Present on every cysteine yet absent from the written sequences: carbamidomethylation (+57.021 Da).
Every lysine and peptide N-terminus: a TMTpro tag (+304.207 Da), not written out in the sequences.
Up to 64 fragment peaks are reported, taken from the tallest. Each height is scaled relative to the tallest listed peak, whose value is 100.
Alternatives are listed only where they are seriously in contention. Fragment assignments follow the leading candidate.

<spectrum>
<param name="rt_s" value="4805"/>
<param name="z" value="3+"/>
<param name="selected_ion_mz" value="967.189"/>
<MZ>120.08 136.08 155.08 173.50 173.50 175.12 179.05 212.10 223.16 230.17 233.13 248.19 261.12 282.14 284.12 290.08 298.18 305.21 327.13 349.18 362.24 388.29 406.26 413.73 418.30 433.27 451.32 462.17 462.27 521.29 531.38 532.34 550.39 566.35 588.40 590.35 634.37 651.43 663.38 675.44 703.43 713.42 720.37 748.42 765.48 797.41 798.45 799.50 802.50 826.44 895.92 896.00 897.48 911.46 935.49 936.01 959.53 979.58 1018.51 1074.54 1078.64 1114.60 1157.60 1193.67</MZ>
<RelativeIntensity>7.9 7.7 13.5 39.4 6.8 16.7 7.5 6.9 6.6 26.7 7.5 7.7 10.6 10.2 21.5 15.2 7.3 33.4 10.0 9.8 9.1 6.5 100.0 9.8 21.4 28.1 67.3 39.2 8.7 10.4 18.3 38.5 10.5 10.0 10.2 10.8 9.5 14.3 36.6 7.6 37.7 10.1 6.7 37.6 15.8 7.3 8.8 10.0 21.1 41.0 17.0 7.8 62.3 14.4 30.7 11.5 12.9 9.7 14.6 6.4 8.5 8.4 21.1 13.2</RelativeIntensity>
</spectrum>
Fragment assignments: {"y(1)": 451.32, "b(5)": 897.48, "b(4)": 826.44, "b(2)": 532.34, "b(3)": 663.38, "cleaved tag": 305.21, "b(1)": 433.27, "b(7)": 1157.60, "y(4)": 765.48, "b(15)++": 1018.51, "b(13)++": 911.46, "y(3)": 651.43, "y(8)": 1193.67, "y(2)": 550.39, "y(6)": 979.58, "a(4)": 798.45, "y(7)": 1078.64, "imm. Y": 136.08, "b(11)++": 797.41}
What it could be:
1. QVMYAPYPTTHIDVDVNTVK | 99%
Formula: C119[13C]14H209N27[15N]4O38S
Cleavages seen: 15 of 19
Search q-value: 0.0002
Neutral mass: 2898.545 Da

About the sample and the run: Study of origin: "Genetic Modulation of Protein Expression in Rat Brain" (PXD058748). The biological material was derived from Rattus norvegicus. Experimental condition: material: whole brain. The proteins underwent trypsin digestion. Instrument: Orbitrap Fusion (fragmentation by HCD).